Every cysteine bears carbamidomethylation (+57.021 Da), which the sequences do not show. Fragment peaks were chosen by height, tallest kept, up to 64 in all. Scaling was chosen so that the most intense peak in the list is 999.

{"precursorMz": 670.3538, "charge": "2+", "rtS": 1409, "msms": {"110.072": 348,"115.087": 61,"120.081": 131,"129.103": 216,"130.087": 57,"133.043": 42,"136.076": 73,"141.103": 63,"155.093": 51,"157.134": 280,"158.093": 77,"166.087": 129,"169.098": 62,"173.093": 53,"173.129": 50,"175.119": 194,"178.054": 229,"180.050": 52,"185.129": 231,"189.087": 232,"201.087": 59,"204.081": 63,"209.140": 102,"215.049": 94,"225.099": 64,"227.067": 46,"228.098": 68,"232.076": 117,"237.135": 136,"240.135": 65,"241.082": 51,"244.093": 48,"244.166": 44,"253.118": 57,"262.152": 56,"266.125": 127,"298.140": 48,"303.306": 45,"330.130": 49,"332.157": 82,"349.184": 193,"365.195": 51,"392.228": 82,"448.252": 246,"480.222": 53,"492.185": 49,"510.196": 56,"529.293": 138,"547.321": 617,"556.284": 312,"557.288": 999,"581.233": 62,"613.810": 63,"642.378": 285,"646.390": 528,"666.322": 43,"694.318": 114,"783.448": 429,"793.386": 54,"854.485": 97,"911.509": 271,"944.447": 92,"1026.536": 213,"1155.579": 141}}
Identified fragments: 175.119 y1 | 262.152 y2 | 349.184 y3 | 448.252 y4 | 547.321 y5 | 646.390 y6 | 783.448 y7 | 392.228 y7++ | 854.485 y8 | 911.509 y9 | 1026.536 y10 | 1155.579 y11 | 613.810 y12++ | 185.129 b2 | 694.318 b7 | 793.386 b8 | 158.093 y1-NH3 | 332.157 y3-NH3 | 157.134 a2 | 666.322 a7 | 173.093 int. AE-CO | 201.087 int. AE | 209.140 int. HV-CO | 237.135 int. HV | 244.093 int. DGA | 266.125 int. GAH | 365.195 int. GAHV | 110.072 imm(H)
ID: LAEDGAHVVVSSR
Certainty: confident, 99%
Theoretical neutral mass: 1338.6892 Da; Matched intensity: 53%; Bond coverage: 12 of 12; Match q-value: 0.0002; From protein: Dehydrogenase/reductase SDR family member 4 (Dhrs4, Q99LB2); Protein positions: 53-65; Protein's organism: Mus musculus; Observed mass: 1338.693 Da

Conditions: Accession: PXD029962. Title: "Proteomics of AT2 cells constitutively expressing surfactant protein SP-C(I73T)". Species sampled: Mus musculus. Proteomic comparison of isolated lung alveolar type 2 cells from postnatal day 21 mice. Mice carry the surfactant protein C I73T knock-in mutation, with or without AT2-specific Emc3 deletion, and are compared with controls. The aim is to see how Emc3 loss changes the proteome altered by the mutation. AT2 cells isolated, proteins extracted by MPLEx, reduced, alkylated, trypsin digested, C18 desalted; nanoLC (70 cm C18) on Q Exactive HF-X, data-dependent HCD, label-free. Sample conditions: strain: C57BL/6J; material: isolated lung alveolar type 2 cells; genotype: Sftpc I73T knock-in with Emc3 deletion in AT2 cells (I73T/CreERT;Emc3 flox/flox). The digesting enzyme was trypsin. Fragmentation method: HCD.